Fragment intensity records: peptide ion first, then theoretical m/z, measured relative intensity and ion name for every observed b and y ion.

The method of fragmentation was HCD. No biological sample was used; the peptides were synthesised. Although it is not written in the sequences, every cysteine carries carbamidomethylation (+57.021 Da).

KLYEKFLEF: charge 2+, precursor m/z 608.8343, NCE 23
166.086 = 14 y1
242.186 = 18 b2
295.129 = 14 y2
405.250 = 8 b3
408.213 = 4 y3
461.773 = 5 b7++
526.295 = 100 b8++
534.292 = 12 b4
555.281 = 3 y4
662.387 = 12 b5
683.376 = 11 y5
809.456 = 10 b6
812.419 = 13 y6
922.540 = 40 b7
975.482 = 71 y7
1051.582 = 16 b8
1088.566 = 58 y8

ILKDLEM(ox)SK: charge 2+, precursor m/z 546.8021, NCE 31
147.113 = 5 y1
227.175 = 23 b2
234.145 = 7 y2
355.270 = 1 b3
381.180 = 12 y3
433.718 = 100 y7++
470.297 = 9 b4
490.260 = 59 y8++
510.223 = 12 y4
583.381 = 2 b5
623.307 = 24 y5
712.424 = 2 b6
738.334 = 84 y6
859.459 = 1 b7
866.429 = 89 y7
979.513 = 17 y8

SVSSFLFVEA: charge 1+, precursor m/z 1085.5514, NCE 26
187.108 = 13 b2
219.098 = 19 y2
274.140 = 16 b3
318.166 = 23 y3
361.172 = 13 b4
465.234 = 23 y4
508.240 = 48 b5
578.318 = 23 y5
621.324 = 97 b6
725.387 = 3 y6
768.393 = 100 b7
867.461 = 55 b8
996.504 = 16 b9

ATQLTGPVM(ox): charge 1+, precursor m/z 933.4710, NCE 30
166.053 = 24 y1
265.122 = 9 y2
301.151 = 15 b3
362.174 = 88 y3
414.235 = 9 b4
419.196 = 100 y4
515.282 = 10 b5
520.244 = 39 y5
572.304 = 5 b6
633.328 = 15 y6

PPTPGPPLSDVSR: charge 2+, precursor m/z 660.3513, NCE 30
175.119 = 7 y1
195.113 = 12 b2
296.160 = 47 b3
361.219 = 28 y3
387.211 = 1 y7++
435.738 = 42 y8++
450.235 = 7 b5
464.248 = 4 y9++
476.246 = 1 y4
512.775 = 82 y10++
563.299 = 32 y11++
611.825 = 15 y12++
676.362 = 2 y6
773.415 = 13 y7
870.468 = 20 y8
927.489 = 19 y9
959.483 = 25 b10
1024.542 = 100 y10
1058.552 = 1 b11
1125.590 = 17 y11
1145.584 = 3 b12
1222.643 = 11 y12

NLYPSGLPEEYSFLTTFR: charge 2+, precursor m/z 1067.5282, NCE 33
175.119 = 6 y1
228.134 = 47 b2
391.198 = 52 b3
423.235 = 6 y3
524.283 = 8 y4
632.304 = 3 b6
637.367 = 4 y5
695.338 = 9 y11++
745.388 = 3 b7
784.435 = 3 y6
871.467 = 8 y7
872.433 = 15 y15++
953.965 = 8 y16++
1034.531 = 10 y8
1163.573 = 9 y9
1292.616 = 5 y10
1389.668 = 100 y11
1502.753 = 4 y12
1559.774 = 7 y13
1646.806 = 6 y14
1743.859 = 55 y15

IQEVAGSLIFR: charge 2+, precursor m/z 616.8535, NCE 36
175.119 = 18 y1
242.150 = 57 b2
322.187 = 10 y2
371.193 = 30 b3
435.271 = 7 y3
470.261 = 2 b4
548.355 = 6 y4
635.388 = 9 y5
692.409 = 50 y6
763.446 = 83 y7
862.515 = 53 y8
991.557 = 100 y9
1119.616 = 5 y10

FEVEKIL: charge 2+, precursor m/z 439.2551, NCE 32
132.102 = 33 y1
245.186 = 12 y2
277.118 = 100 b2
373.281 = 48 y3
376.187 = 8 b3
502.324 = 23 y4
505.229 = 10 b4
601.392 = 38 y5
730.435 = 15 y6
746.408 = 8 b6

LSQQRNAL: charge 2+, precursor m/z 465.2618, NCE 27
132.102 = 22 y1
201.123 = 25 b2
203.139 = 8 y2
317.182 = 2 y3
329.182 = 4 b3
364.196 = 9 b6++
365.204 = 15 y6++
399.714 = 20 b7++
408.720 = 9 y7++
457.241 = 3 b4
473.283 = 17 y4
601.342 = 52 y5
613.342 = 6 b5
727.385 = 11 b6
729.400 = 71 y6
798.422 = 32 b7
816.432 = 100 y7

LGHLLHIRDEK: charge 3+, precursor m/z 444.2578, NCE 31
147.113 = 27 y1
171.113 = 11 b2
196.095 = 3 y3++
276.155 = 47 y2
308.172 = 100 b3
391.182 = 3 y3
399.217 = 51 y6++
421.256 = 25 b4
455.759 = 38 y7++
512.301 = 58 y8++
528.309 = 31 b9++
534.340 = 5 b5
547.283 = 19 y4
580.830 = 28 y9++
592.830 = 4 b10++
609.341 = 68 y10++
660.367 = 38 y5
797.426 = 54 y6
910.510 = 33 y7
1023.595 = 24 y8